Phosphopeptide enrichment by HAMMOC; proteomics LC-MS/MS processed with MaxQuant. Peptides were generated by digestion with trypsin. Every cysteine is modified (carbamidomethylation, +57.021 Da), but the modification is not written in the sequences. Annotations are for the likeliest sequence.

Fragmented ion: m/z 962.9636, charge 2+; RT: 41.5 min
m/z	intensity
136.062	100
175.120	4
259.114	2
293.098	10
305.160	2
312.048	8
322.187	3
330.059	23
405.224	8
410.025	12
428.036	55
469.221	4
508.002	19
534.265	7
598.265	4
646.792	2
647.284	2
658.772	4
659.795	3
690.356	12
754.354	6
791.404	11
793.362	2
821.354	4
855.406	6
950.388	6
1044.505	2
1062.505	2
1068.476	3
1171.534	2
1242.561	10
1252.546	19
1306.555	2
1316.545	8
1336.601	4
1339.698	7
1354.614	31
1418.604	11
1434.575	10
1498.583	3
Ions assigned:
ion	m/z
y1 +R	175.12
y7	690.36
y12	1354.61
b11(2+)	646.79
y12-18	1336.60
Sequence: RTANQRTDEYGGSLSNR
P(correct): 0.90
PTMs: none
Molecular formula: C76H125N29O30
Error: -1.1 ppm
Share of listed intensity explained: 12%
Bond coverage: 4 of 16
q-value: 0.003
Observed mass: 1923.913 Da
Residues the ladder does not order: R1-Q5, R6-Y10, G12-N16